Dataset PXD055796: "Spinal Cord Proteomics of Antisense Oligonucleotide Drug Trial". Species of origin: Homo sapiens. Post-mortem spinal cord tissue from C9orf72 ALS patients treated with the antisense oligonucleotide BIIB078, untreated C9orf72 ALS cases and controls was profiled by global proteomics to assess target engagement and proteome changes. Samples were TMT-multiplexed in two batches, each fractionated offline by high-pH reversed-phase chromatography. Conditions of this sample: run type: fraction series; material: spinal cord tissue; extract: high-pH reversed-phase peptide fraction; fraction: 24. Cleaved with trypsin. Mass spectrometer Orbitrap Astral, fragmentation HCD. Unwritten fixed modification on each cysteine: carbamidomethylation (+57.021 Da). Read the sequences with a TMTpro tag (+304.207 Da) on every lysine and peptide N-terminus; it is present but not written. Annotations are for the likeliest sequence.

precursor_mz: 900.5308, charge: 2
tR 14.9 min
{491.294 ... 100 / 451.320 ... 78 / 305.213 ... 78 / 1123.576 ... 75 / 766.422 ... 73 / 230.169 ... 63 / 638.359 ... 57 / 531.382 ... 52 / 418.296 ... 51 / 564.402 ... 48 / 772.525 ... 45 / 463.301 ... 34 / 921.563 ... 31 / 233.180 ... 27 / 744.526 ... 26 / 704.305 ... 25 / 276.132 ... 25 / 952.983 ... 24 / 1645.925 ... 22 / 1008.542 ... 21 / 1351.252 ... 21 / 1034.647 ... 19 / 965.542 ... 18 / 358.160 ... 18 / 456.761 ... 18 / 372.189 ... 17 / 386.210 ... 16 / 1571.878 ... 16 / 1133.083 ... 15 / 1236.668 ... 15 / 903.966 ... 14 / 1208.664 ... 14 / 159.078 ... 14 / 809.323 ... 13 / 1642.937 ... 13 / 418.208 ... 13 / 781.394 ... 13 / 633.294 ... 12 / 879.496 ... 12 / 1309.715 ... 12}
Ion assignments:
- 276.13: FQ internal
- 305.21: intact tag
- 358.16: LED internal
- 451.32: y1
- 463.30: a1
- 491.29: b1
- 564.40: y2
- 638.36: b2
- 766.42: b3
- 879.50: b4
- 921.56: y5
- 1008.54: b5
- 1034.65: y6
- 1123.58: b6
- 1208.66: a7
- 1236.67: b7
Best match: WFQLEDLIK
Posterior probability: 99%
Monoisotopic mass: 1799.0479 Da | Precursor mass error: -0.4 ppm | Share of listed intensity explained: 56% | Backbone bonds with an ion: 8 of 8 | From protein: Nesprin-1 (SYNE1, Q8NF91) | Position in protein: 4325-4333 | Organism: Homo sapiens | Residues the ladder does not order: none